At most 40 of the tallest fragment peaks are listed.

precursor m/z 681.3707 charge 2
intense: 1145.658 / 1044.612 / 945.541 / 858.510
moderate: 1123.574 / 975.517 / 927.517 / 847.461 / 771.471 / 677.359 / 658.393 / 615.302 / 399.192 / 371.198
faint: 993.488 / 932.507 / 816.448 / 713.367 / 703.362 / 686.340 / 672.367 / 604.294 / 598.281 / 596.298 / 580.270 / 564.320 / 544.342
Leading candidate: SETVSSLNNVLAK
Posterior probability: 99%
Mods: none
Formula: C57H100N16O22
Calculated mass: 1360.7198 Da
Mass error: +5.2 ppm
Share of listed intensity explained: 72%
Bonds covered: 7 of 12
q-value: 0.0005
Neutral mass: 1360.727 Da
Peptide ends: one end was not made by the enzyme
Marked peaks: {"y_9": 945.541, "y_8": 858.510, "y_10": 1044.612, "y_11": 1145.658, "y_6": 658.393, "b_4-H2O": 399.192, "y_7": 771.471, "y_9-H2O": 927.517, "parent-H2O^2": 672.367, "y_5": 544.342, "y_11-H2O^2": 564.320, "b_7-H2O": 686.340}

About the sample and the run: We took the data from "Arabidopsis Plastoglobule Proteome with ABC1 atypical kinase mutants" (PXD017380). The biological material was derived from Arabidopsis thaliana. The digesting enzyme was trypsin. Spectra were acquired on Q Exactive.